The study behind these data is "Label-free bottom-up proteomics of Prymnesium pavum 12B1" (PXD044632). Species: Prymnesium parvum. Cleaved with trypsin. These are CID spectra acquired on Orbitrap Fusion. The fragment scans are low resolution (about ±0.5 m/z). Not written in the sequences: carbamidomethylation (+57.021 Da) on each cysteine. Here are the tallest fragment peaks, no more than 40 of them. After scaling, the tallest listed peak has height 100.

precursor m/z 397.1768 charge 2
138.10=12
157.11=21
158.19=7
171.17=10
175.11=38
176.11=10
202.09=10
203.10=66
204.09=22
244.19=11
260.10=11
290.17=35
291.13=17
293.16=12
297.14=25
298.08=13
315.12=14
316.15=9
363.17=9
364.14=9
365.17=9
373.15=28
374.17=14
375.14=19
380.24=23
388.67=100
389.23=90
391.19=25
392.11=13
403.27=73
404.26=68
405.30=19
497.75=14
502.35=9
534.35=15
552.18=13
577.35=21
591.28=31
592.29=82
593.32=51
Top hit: SDGMIDR, probability 0.99
Mods: none | Formula: C30H52N10O13S | Monoisotopic mass: 792.3436 Da | Share of listed intensity explained: 42% | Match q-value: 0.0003 | Observed mass: 792.339 Da
Annotation: 157.11 y1-H2O, 175.11 y1 or a2, 203.10 b2, 260.10 b3, 290.17 y2, 363.17 a4, 373.15 b4-H2O, 388.67 parent-H2O²⁺, 391.19 b4, 403.27 y3, 534.35 y4, 591.28 y5